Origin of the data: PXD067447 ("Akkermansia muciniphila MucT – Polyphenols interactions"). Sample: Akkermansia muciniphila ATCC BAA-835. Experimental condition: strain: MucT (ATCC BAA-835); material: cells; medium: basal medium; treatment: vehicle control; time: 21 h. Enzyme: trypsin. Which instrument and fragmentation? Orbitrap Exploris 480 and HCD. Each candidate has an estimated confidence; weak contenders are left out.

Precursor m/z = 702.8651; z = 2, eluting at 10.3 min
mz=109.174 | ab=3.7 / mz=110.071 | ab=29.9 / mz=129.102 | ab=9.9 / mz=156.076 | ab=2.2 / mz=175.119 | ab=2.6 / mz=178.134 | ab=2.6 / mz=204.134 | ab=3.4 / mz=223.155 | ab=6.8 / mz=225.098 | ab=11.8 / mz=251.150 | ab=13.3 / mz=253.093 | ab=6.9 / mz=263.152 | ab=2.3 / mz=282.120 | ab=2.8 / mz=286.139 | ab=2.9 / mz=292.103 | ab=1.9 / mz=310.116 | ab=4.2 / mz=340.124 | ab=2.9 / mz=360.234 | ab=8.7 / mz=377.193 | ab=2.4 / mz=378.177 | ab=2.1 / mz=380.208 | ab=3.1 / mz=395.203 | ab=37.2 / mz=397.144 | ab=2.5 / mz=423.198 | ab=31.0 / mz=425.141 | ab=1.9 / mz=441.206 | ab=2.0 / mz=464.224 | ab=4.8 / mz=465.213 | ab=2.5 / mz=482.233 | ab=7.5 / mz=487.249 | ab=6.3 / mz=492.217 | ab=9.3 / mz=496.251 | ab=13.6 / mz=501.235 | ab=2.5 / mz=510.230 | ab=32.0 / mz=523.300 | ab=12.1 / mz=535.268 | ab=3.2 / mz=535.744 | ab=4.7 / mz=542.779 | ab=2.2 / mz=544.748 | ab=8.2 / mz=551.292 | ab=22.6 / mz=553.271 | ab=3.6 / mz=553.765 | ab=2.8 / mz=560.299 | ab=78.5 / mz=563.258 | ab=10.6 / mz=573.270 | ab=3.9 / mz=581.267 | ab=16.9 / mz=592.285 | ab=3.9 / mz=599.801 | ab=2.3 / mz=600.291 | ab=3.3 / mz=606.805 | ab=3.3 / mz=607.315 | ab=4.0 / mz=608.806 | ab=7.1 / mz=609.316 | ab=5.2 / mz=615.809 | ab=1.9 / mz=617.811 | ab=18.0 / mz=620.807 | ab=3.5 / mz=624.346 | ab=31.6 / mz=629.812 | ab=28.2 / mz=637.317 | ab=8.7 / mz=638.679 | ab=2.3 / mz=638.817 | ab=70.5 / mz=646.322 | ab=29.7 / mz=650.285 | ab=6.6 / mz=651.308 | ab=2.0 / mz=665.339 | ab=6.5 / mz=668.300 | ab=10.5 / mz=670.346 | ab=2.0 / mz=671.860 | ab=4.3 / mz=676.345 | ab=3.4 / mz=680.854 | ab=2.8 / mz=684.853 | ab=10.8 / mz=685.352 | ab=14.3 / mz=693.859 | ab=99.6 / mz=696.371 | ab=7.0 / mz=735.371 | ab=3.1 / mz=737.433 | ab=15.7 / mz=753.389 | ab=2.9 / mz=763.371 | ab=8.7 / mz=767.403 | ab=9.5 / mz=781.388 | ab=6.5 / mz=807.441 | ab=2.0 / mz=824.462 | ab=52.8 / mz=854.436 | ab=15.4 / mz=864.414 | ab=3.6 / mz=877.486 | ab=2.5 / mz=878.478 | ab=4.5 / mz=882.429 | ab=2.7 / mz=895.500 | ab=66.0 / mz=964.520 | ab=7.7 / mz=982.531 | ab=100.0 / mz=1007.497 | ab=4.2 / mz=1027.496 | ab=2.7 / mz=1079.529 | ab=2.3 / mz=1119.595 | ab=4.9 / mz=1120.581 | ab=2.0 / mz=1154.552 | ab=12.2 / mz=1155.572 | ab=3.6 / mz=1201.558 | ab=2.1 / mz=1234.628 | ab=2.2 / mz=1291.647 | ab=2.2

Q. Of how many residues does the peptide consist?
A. A total of 13 residues.

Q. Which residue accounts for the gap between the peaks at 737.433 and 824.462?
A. They sit 87.029 apart, and that matches serine (S) (residue mass 87.032).

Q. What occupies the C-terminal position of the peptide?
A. Lysine (K).

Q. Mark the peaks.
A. y3 = 360.234, y4 = 523.300, y5 = 624.346, y6 = 737.433, y7 = 824.462, y8 = 895.500, y9 = 982.531, y10 = 1119.595, y10++ = 560.299, y11 = 1234.628, y11++ = 617.811, y12 = 1291.647, y12++ = 646.322, b3 = 286.139, b4 = 423.198, b5 = 510.230, b6 = 581.267, b7 = 668.300, b8 = 781.388, b9 = 882.429, b12++ = 629.812, y1-H2O = 129.102, y5-NH3 = 607.315, y7-NH3 = 807.441, y8-H2O = 877.486, y8-NH3 = 878.478, y9-H2O = 964.520, y10-H2O++ = 551.292, y11-H2O++ = 608.806, y12-H2O++ = 637.317, b5-H2O = 492.217, b6-H2O = 563.258, b7-H2O = 650.285, b8-H2O = 763.371, b9-H2O = 864.414, b12-H2O++ = 620.807, a4 = 395.203, a5 = 482.233, a6 = 553.271, a8 = 753.389, a9 = 854.436, prec-H2O++ = 693.859, HS internal = 225.098, DH internal = 253.093, GDH internal = 310.116, DHS internal = 340.124, YGR internal = 377.193, GDHS internal = 397.144, imm H = 110.071

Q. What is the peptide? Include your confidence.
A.
- LGDHSASITYGRK: 99%

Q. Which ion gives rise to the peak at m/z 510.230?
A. You are looking at b5 at m/z 510.230, which corresponds to the first 5 residues (LGDHS), charge 1+.

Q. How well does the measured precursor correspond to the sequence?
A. Using the theoretical m/z of 702.8651, one obtains an error of -0.1 ppm.

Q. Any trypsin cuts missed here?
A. 1 in total, after R12.

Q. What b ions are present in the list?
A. b3, b4, b5, b6, b7, b8, b9 and b12.